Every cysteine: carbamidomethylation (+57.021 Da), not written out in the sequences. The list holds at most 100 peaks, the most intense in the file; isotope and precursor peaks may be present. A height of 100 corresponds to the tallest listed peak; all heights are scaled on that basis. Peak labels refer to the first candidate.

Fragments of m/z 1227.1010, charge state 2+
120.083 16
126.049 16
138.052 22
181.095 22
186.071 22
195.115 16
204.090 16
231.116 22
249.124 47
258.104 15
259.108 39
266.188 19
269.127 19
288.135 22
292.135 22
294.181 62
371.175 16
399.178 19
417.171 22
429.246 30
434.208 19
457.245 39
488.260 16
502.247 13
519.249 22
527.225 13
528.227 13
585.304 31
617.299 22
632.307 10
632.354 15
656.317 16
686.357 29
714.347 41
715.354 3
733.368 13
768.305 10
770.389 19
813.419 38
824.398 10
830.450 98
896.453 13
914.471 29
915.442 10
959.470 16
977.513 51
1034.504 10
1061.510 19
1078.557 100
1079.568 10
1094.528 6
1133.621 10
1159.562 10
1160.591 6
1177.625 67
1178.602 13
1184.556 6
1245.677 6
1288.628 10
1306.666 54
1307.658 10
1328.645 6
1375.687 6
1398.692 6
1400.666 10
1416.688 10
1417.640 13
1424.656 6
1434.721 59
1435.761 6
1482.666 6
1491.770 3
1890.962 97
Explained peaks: 120.083 is immonium F | 195.115 is internal PP | 249.124 is a2 | 259.108 is b2-H2O | 294.181 is internal PPV | 417.171 is b4-H2O | 434.208 is internal FGTQ | 457.245 is internal PPVY | 519.249 is y4 | 585.304 is internal PPVYQ | 714.347 is internal PPVYQE | 715.354 is internal PPVYQE isotope | 813.419 is y7-NH3 | 830.450 is y7 | 977.513 is y8 | 1078.557 is y9 | 1079.568 is y9 isotope | 1160.591 is y10-NH3 | 1177.625 is y10 | 1306.666 is y11 | 1434.721 is y12 | 1890.962 is y16
Peptide: EFGTQPPVYQEVTFPTLTQDR
Probability correct: 90%
PTMs: none
Monoisotopic mass: 2452.1911 Da
Precursor error: -1.5 ppm
Protein's organism: Oryctolagus cuniculus
Measured neutral mass: 2452.187 Da
Residues the ladder does not order: E1-Q5, P6-Y9, P15-L17, T18-R21

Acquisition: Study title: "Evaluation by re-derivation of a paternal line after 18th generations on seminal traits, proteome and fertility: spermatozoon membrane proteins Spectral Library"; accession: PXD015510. The sample is from Oryctolagus cuniculus cuniculus. Sample conditions: strain: paternal line R; material: spermatozoa. Protein cleavage by trypsin. Data were collected on TripleTOF 5600.